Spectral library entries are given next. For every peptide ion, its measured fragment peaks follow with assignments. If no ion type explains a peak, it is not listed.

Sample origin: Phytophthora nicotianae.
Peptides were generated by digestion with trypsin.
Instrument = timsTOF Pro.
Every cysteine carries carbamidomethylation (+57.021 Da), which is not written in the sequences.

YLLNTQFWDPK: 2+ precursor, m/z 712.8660
249.165	79	a2
277.157	94	b2
359.197	70	y3
504.287	58	b4
545.267	186	y4
631.331	70	y10(2+)
692.345	200	y5
703.869	165	p-H2O(2+)
820.410	195	y6
863.422	65	b7-NH3
921.451	346	y7
1018.469	256	y8-NH3
1035.492	533	y8
1066.553	48	b8
1131.568	182	y9-NH3
1148.585	999	y9
1181.573	86	b9
1243.645	126	y10-H2O
1424.729	344	p
Match confidence: secure, 99%